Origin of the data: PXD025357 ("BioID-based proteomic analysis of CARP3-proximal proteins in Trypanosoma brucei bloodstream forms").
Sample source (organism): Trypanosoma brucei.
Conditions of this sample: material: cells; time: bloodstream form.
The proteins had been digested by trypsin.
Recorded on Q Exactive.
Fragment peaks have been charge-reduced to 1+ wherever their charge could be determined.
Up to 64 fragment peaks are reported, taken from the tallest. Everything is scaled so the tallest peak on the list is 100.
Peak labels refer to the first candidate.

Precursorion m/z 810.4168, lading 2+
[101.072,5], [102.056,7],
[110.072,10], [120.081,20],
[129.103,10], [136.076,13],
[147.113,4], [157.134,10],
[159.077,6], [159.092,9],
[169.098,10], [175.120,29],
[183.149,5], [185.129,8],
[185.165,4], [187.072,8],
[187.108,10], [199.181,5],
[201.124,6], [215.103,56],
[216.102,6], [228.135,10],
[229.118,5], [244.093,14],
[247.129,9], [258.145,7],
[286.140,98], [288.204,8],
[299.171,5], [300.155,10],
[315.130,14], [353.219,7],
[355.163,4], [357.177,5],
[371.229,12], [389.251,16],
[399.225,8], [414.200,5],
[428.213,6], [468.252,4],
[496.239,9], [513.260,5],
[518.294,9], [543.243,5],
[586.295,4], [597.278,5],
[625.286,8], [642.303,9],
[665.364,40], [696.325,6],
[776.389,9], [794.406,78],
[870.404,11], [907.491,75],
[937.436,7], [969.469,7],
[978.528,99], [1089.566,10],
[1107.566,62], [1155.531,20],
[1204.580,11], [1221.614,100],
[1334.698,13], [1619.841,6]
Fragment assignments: 102.06 [imm(E)], 120.08 [imm(F)], 157.13 [int AL-28], 159.08 [int DA-28], 175.12 [y1], 185.13 [int AL], 187.07 [int DA], 187.11 [a2], 215.10 [b2], 228.14 [int LN], 244.09 [int NE], 258.15 [a3], 286.14 [b3], 288.20 [y2], 299.17 [int ALN], 300.16 [int DAL], 315.13 [int NEA], 357.18 [int LNE], 371.23 [a4], 389.25 [y3], 399.23 [b4], 414.20 [int DALN], 428.21 [int ALNE], 496.24 [b5-17], 518.29 [y4], 625.29 [b6-17], 665.36 [y5], 696.33 [b7-17], 776.39 [y6-18], 794.41 [y6], 907.49 [y7], 978.53 [y8], 1089.57 [y9-18], 1107.57 [y9], 1204.58 [y10-17], 1221.61 [y10], 1334.70 [y11], 1619.84 [precursor]
Possible peptides:
* VDALNEAIEFETIR 99%
Modifications: none
Chemical formula: C71H114N18O25
Calculated monoisotopic mass: 1618.8203 Da
Bonds covered: 12 of 13
Protein match: SET domain-containing protein (Tb09.211.1620, Q38DZ4)
Position in protein: 1081-1094
Protein's organism: Trypanosoma brucei
Residues whose order the peaks leave open: V1-D2